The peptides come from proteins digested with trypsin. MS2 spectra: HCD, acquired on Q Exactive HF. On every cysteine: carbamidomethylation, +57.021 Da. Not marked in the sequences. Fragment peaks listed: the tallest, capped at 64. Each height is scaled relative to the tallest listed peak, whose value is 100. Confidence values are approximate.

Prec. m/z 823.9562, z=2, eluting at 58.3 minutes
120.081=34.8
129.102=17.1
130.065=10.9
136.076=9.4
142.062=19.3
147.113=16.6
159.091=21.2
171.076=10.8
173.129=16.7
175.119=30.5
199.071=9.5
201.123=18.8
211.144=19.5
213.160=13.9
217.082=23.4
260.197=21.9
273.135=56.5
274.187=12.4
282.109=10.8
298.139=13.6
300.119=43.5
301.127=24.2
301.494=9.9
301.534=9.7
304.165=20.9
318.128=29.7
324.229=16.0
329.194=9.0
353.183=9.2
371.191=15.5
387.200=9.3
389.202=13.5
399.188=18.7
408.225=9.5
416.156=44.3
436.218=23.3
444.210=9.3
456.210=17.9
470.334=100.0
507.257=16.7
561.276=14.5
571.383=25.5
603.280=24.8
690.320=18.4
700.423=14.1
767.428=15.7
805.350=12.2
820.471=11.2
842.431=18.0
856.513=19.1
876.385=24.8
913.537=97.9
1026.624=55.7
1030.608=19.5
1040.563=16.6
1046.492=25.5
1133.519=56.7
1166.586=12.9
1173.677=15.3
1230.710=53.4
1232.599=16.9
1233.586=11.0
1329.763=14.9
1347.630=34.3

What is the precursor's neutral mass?
Computed: 1645.898 Da. Method: (m/z − 1.00728) × 2.

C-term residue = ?
Lysine, symbol K.

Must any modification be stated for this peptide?
Negative.

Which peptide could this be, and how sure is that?
* TDTVGFIGGVETPLIK	99%

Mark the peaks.
470.334 y4; 913.537 y9; 1026.624 y10; 1230.710 y12; 300.119 b3-H2O; 120.081 imm. F; 318.128 b3; 571.383 y5; 603.280 b6-H2O; 217.082 b2; 260.197 y2; 304.165 int. VGF; 211.144 int. PL; 856.513 y8; 201.123 int. TV; 399.188 b4-H2O; 456.210 b5-H2O; 129.102 y1-H2O; 173.129 int. TV-CO; 147.113 y1; 324.229 int. PLI; 1173.677 y11; 1329.763 y13; 700.423 y6; 199.071 b2-H2O